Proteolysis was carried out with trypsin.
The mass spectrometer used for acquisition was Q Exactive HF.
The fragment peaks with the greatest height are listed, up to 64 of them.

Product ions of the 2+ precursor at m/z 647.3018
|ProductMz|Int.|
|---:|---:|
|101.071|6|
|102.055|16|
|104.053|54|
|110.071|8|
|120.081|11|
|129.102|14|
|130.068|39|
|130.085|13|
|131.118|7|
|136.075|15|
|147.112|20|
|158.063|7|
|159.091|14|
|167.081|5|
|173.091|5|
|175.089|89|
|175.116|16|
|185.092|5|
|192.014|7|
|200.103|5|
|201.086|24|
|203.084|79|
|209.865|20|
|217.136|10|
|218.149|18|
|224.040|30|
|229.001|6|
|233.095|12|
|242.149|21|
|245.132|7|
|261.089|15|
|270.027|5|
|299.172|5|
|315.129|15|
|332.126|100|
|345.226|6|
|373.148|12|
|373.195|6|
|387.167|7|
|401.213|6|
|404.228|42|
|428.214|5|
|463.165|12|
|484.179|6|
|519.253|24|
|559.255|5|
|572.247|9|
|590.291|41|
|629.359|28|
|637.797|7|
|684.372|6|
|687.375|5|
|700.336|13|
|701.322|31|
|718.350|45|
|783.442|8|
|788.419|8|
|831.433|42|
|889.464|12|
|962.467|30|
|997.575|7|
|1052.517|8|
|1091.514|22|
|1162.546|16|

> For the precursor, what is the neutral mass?
1292.589 Da, obtained as 2 × (m/z − 1.00728).

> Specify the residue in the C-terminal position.
It is lysine (K).

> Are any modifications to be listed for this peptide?
No.

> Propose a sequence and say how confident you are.
MAEMIQADWAK - very strong

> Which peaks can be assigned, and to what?
332.126 (b3), 175.089 (a2), 203.084 (b2), 104.053 (immonium M), 718.350 (y6), 831.433 (y7), 404.228 (y3), 590.291 (y5), 701.322 (y6-NH3), 962.467 (y8), 519.253 (y4), 201.086 (int(AE)), 1091.514 (y9), 242.149 (int(IQ)), 147.112 (y1), 218.149 (y2), 1162.546 (y10), 102.055 (immonium E), 315.129 (int(QAD)), 261.089 (int(EM)), 129.102 (y1-H2O), 159.091 (immonium W), 130.085 (y1-NH3), 700.336 (y6-H2O), 233.095 (int(EM-CO)), 463.165 (b4), 373.148 (int(ADW)), 217.136 (int(MI-CO)), 245.132 (int(MI)), 101.071 (immonium Q), 200.103 (int(QA)), 428.214 (int(IQAD)), 173.091 (int(AE-CO))

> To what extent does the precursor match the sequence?
Error -0.2 ppm vs. calculated m/z 647.3019.

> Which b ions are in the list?
b2, b3 and b4.

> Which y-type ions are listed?
y1, y2, y3, y4, y5, y6, y7, y8, y9 and y10.

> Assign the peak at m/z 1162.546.
The signal at m/z 1162.546 is annotated y10: the last 10 residues (AEMIQADWAK), charge 1+.